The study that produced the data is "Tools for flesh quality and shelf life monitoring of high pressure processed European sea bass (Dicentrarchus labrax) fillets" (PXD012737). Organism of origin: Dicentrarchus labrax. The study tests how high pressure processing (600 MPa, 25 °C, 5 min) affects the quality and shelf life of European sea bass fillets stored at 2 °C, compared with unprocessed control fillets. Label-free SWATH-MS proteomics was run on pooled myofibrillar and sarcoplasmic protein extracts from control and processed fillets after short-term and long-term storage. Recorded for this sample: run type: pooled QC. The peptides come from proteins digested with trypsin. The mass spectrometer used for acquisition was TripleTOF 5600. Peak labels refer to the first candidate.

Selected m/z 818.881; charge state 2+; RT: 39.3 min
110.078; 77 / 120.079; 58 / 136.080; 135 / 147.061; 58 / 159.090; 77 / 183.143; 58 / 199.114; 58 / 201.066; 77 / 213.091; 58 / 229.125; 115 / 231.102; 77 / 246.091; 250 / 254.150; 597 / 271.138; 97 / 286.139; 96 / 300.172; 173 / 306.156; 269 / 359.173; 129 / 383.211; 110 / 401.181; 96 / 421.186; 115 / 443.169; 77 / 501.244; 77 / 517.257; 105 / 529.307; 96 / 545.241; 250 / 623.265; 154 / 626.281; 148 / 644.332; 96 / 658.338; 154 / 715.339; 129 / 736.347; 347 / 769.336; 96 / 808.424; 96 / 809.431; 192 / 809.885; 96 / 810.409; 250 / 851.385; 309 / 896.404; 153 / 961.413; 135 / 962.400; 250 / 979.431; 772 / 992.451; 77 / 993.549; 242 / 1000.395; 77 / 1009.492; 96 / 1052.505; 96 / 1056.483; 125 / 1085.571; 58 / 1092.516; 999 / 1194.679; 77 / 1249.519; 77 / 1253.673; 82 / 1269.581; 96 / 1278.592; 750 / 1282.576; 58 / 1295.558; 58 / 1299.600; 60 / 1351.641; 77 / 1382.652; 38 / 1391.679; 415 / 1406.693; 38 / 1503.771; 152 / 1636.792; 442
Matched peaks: {"y2 +MR": 306.156, "y3 +D": 421.186, "y5 +AM": 623.265, "y6 +L": 736.347, "y8 +QD": 979.431, "y9 +L": 1092.516, "y10 +W": 1278.592, "y11 +L": 1391.679, "b2 +AC(+71.04)": 246.091, "b3 +L": 359.173, "b5 +WL": 658.338, "y8-H2O": 961.413, "y8-NH3": 962.400, "precursor-H2O²⁺": 809.885, "int. LW": 300.172, "immonium W": 159.090}
Peptide: AC(+71.04)LWLQDLAMDMR (99%)
Modified residues: propionamide on C2
Theoretical neutral mass: 1635.7571 Da
Matched intensity: 46%
Protein: Adenylosuccinate lyase (adsl, A0A8P4KE20)
Precursor neutral mass: 1635.747 Da